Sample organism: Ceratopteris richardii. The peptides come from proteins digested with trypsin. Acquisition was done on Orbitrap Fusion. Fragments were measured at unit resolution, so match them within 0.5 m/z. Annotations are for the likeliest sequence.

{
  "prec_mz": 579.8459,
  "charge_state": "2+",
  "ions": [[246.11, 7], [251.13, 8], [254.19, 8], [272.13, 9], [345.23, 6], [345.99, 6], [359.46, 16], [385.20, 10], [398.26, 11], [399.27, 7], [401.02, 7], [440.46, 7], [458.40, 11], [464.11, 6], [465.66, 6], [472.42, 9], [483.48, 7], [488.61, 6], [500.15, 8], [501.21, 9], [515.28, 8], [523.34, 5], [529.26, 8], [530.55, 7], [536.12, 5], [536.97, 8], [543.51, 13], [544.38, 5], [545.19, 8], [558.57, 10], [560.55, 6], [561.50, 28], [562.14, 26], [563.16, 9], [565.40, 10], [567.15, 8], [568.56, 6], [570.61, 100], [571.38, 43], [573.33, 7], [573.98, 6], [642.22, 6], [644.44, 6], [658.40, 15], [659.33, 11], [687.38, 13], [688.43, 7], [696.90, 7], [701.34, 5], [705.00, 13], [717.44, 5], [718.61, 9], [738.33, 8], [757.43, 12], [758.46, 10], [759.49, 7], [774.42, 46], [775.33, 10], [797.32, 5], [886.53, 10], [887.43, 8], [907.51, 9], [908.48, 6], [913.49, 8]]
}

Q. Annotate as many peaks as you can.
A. y2 +AR 246.11, y3 +V 345.23, y5 +AV 515.28, y7 +TT 717.44, y7^2+ 359.46, y8 +G 774.42, b3 +GTI 272.13, b4 +I 385.20, b7 +GTT 644.44, b10 +AVV 913.49, y8-17 757.43, b3-18 254.19, precursor-18^2+ 570.61, y8 M+1 775.33

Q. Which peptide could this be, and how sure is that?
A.
#1 GTIIGTTAVVAR [99%]

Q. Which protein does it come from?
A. Uncharacterized protein (KP509_11G008300, A0A8T2TLW0), residues 146 to 157.